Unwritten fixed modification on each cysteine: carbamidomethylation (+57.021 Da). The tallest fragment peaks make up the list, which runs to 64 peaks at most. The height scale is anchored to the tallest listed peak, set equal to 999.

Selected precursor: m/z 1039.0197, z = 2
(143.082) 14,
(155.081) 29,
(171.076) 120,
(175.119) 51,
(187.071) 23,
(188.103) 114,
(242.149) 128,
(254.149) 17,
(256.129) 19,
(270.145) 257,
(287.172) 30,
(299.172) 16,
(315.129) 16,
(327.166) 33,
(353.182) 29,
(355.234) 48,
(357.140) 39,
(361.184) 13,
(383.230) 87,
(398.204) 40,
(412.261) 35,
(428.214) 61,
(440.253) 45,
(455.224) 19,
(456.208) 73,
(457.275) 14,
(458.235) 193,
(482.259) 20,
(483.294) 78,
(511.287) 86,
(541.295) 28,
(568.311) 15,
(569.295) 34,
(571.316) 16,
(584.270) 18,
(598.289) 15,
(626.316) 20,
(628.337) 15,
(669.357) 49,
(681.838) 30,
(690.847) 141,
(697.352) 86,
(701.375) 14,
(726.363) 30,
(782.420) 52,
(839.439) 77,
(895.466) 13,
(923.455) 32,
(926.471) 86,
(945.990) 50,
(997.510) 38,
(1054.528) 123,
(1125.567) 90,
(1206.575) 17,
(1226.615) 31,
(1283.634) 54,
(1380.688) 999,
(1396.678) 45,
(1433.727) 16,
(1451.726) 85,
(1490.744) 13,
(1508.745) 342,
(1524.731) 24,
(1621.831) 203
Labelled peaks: 175.119 y1 +R, 361.184 y3 +GE, 458.235 y4 +P, 571.316 y5 +L, 628.337 y6 +G, 782.420 y8 +PG, 839.439 y9 +G, 926.471 y10 +S, 997.510 y11 +A, 1054.528 y12 +G, 1125.567 y13 +A, 1226.615 y14 +T, 1283.634 y15 +G, 1380.688 y16 +P, 690.847 y16^2, 1451.726 y17 +A, 726.363 y17^2, 1508.745 y18 +G, 1621.831 y19 +L, 945.990 y22^2 +P[Oxidation]GV, 187.071 b2 +GE, 357.140 b4 +P[Oxidation]G, 456.208 b5 +V, 569.295 b6 +L, 626.316 b7 +G, 697.352 b8 +A, 681.838 y16-H2O^2, 1433.727 y17-H2O, 1490.744 y18-H2O, 428.214 a5, 541.295 a6, 669.357 a8, 143.082 int P[Oxidation]G-CO, 155.081 int PG, 171.076 int P[Oxidation]G, 242.149 int LGA, 256.129 int PGT, 270.145 int P[Oxidation]GV, 327.166 int APGT, 383.230 int P[Oxidation]GVL, 440.253 int P[Oxidation]GVLG, 455.224 int PGTAGA, 511.287 int P[Oxidation]GVLGA
Interpretation: GEP[Oxidation]GVLGAPGTAGASGPGGLPGER
Est. probability: 75%
Measured neutral mass: 2076.025 Da

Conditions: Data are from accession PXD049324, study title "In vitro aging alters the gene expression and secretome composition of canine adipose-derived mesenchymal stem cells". The sample was prepared from Canis lupus familiaris. The sample: strain: adipose-derived mesenchymal stem cells; material: secretome (conditioned culture medium); health: healthy donor; medium: serum-free DMEM low glucose, 48 h; extract: TCA/deoxycholate protein precipitation, trypsin digest. The digest was prepared with trypsin. Run on Q Exactive Plus.